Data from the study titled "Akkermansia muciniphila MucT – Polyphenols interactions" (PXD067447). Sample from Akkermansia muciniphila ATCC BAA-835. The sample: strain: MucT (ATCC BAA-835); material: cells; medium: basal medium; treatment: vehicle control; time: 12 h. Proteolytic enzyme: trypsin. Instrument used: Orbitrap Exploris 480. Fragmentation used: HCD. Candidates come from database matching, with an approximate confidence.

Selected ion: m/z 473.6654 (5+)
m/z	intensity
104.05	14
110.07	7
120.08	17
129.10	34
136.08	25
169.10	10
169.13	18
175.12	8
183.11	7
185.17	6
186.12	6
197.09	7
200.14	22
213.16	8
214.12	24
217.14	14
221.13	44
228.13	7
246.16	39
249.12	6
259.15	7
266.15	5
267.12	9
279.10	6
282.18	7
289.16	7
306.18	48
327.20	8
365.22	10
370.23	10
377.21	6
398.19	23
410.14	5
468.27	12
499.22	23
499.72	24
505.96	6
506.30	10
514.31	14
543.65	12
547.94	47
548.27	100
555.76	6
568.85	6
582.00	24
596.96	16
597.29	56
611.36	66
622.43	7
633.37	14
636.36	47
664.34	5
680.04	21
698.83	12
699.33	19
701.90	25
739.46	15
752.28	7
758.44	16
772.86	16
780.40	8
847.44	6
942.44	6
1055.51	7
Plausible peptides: {"VNLMYDILHEGNIIKPPKGGR": "99%"}
Modifications: none; Calculated monoisotopic mass: 2363.2784 Da; Bonds covered: 14 of 20; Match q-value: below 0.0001; Source protein: site-specific DNA-methyltransferase (adenine-specific) (Amuc_1521, B2ULF5); Protein's organism: Akkermansia muciniphila; Stretches of unproven order: V1-N2, G11-I14, P17-K18
Assigned peaks:
y6: 611.36
y6^2+: 306.18
y17^3+: 636.36
y13^2+: 701.90
Y immonium: 136.08
b2: 214.12
y16^3+: 582.00
y18^3+: 680.04
y14^2+: 758.44
y7: 739.46
M immonium: 104.05
y12^2+: 633.37
y5: 514.31
y13^3+: 468.27
y15^3+: 543.65
y14^3+ isotope: 506.30
y7^2+: 370.23
y1: 175.12
b3: 327.20
b2-17: 197.09
y3: 289.16
H immonium: 110.07
y14^3+: 505.96
a2: 186.12
y11^2+: 568.85
internal-MYD: 410.14